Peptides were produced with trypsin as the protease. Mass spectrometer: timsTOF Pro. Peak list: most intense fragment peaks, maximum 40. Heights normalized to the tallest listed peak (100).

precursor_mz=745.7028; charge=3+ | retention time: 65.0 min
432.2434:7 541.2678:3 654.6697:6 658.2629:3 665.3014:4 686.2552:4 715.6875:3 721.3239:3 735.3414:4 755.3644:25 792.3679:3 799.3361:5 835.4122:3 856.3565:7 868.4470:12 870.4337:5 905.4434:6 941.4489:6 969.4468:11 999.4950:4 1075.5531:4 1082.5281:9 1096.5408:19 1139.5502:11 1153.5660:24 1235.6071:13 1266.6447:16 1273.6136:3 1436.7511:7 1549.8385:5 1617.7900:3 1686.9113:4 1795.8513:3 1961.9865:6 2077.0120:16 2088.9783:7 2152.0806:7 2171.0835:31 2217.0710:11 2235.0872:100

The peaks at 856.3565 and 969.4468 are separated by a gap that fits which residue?
It works out to 113.0903, which fits leucine or isoleucine (L/I) (residue mass 113.0841).

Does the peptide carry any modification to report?
Yes (oxidation on M4).

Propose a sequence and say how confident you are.
* SADM(+15.99)QHLGILGPMIHADIGDK - very strong

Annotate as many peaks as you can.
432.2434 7 y4
541.2678 3 ?
654.6697 6 y18^3
658.2629 3 a6
665.3014 4 int. PMIHAD
686.2552 4 b6
715.6875 3 ?
721.3239 3 ?
735.3414 4 b7-CH4SO
755.3644 25 y7
792.3679 3 ?
799.3361 5 b7
835.4122 3 ?
856.3565 7 b8
868.4470 12 y8
870.4337 5 ?
905.4434 6 b9-CH4SO
941.4489 6 a9
969.4468 11 b9
999.4950 4 y9
1075.5531 4 b11-CH4SO
1082.5281 9 b10
1096.5408 19 y10
1139.5502 11 b11
1153.5660 24 y11
1235.6071 13 ?
1266.6447 16 y12
1273.6136 3 ?
1436.7511 7 y14
1549.8385 5 y15
1617.7900 3 b15
1686.9113 4 y16
1795.8513 3 ?
1961.9865 6 y18
2077.0120 16 y19
2088.9783 7 b20
2152.0806 7 ?
2171.0835 31 ?
2217.0710 11 ?
2235.0872 100 precursor